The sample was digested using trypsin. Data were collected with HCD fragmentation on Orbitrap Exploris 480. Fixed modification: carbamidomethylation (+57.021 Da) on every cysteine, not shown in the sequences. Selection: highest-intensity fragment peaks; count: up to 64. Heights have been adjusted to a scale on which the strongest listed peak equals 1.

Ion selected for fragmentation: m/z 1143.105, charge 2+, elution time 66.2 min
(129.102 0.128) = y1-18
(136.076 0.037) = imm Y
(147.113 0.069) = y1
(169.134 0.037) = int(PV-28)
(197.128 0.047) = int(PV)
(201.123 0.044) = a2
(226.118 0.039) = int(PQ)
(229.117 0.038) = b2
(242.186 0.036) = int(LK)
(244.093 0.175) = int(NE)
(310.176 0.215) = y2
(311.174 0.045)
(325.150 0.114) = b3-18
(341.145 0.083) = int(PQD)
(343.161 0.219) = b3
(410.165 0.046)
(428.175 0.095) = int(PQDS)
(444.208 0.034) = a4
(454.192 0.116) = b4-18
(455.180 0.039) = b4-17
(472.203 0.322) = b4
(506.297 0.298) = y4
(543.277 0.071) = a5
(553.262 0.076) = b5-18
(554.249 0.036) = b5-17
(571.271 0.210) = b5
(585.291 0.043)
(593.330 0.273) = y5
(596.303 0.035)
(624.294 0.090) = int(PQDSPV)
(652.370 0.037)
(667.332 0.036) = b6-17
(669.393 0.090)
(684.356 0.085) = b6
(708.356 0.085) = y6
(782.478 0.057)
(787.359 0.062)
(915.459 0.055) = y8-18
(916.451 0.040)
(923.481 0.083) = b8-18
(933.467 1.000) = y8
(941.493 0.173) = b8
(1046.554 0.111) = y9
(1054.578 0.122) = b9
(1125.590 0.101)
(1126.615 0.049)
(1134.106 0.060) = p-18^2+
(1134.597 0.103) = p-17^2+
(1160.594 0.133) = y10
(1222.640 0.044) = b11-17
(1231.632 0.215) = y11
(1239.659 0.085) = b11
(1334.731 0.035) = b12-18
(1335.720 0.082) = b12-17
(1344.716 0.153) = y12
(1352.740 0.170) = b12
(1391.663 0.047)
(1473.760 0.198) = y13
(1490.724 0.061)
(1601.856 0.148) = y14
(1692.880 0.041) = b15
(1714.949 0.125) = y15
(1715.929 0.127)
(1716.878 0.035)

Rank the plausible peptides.
* EVNEVLKELANIPQDSPVYK (0.99)

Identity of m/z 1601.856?
Peak m/z 1601.856 -> y14: the last 14 residues (KELANIPQDSPVYK), charge 1+.

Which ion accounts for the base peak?
The signal at m/z 933.467 is annotated y8: the last 8 residues (PQDSPVYK), charge 1+.

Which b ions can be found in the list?
b2, b3, b4, b5, b6, b8, b9, b11, b12 and b15.

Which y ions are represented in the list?
y1, y2, y4, y5, y6, y8, y9, y10, y11, y12, y13, y14 and y15.